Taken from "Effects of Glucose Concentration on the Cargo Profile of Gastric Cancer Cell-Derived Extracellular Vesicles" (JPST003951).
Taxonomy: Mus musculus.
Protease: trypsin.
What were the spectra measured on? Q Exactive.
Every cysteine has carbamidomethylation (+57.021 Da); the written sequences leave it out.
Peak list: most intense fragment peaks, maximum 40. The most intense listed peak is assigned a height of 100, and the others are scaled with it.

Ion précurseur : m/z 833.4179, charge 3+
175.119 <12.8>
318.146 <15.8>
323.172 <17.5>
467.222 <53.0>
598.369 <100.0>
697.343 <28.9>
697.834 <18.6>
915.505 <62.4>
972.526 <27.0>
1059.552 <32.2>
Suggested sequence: SGPPQPGYPTAPTSTSGPGYPLVGGR
Certainty: tentative, 60%
Also possible: something else (tentative, 40%)
Neutral mass: 2497.232 Da
Assignments:
175.119: y1
318.146: internal-PGY
323.172: internal-PPQ
467.222: b5
598.369: y6
915.505: y9
972.526: y10
1059.552: y11